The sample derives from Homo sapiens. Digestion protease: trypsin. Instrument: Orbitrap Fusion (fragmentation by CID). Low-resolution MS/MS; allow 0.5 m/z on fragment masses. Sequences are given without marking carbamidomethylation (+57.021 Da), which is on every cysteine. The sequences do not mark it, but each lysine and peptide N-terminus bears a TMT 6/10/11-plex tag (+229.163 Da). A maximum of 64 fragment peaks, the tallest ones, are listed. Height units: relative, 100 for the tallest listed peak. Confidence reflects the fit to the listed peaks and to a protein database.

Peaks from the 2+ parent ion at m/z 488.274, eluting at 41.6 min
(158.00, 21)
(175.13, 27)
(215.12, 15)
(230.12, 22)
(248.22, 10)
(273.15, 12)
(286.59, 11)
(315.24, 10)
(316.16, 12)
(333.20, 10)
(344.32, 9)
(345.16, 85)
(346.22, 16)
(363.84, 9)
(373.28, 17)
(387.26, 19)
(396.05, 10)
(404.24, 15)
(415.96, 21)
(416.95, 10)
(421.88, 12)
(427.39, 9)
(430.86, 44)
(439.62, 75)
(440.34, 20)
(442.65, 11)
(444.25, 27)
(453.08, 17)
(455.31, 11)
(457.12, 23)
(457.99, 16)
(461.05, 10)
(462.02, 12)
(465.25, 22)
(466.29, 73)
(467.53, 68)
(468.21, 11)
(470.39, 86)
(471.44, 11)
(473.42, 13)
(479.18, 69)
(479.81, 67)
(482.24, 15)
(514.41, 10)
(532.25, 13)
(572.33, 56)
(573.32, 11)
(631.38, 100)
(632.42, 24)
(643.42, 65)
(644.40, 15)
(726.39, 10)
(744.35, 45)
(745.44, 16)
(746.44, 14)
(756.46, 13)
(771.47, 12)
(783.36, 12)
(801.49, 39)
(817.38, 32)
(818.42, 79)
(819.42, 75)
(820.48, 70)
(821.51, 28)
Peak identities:
175.13 → y1
333.20 → y3
404.24 → y4
532.25 → y5
631.38 → y6
345.16 → b1
444.25 → b2
572.33 → b3
643.42 → b4
744.35 → b5
801.49 → b6
215.12 → y2-NH3
387.26 → y4-NH3
726.39 → b5-H2O
783.36 → b6-H2O
316.16 → y3-NH3 or y6²⁺
479.18 → parent-H2O²⁺
573.32 → b3 isotope
632.42 → y6 isotope
644.40 → b4 isotope
745.44 → b5 isotope
Candidate: DVQATGR
ID confidence: very strong
Modified residues: only the fixed ones | Calculated monoisotopic mass: 974.5348 Da | Cleavages seen: 6 of 6 | Measured neutral mass: 974.533 Da | Stretches of unproven order: none